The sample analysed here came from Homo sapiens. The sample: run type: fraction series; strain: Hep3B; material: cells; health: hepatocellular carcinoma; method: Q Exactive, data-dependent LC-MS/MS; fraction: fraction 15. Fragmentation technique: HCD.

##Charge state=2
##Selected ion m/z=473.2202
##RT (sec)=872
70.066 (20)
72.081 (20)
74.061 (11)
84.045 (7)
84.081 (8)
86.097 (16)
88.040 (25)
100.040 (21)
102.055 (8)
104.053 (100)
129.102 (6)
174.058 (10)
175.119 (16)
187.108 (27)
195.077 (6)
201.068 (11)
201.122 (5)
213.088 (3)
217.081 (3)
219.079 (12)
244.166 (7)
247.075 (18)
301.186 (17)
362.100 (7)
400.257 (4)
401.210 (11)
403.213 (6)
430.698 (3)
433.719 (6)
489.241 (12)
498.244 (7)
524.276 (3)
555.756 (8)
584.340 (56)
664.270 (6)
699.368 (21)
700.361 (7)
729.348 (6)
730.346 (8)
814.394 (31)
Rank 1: MDDPSVGPK (99%)
Molecular formula: C39H64N10O15S | Organism: Homo sapiens
Matched peaks: 104.053: immonium M, 584.340: y6, 814.394: y8, 187.108: internal-SV, 88.040: immonium D, 699.368: y7, 72.081: immonium V, 70.066: immonium P, 247.075: b2, 301.186: y3, 219.079: a2, 84.081: immonium K-NH3, 244.166: y2, 362.100: b3, 129.102: y1-H2O, 400.257: y4, 213.088: internal-DP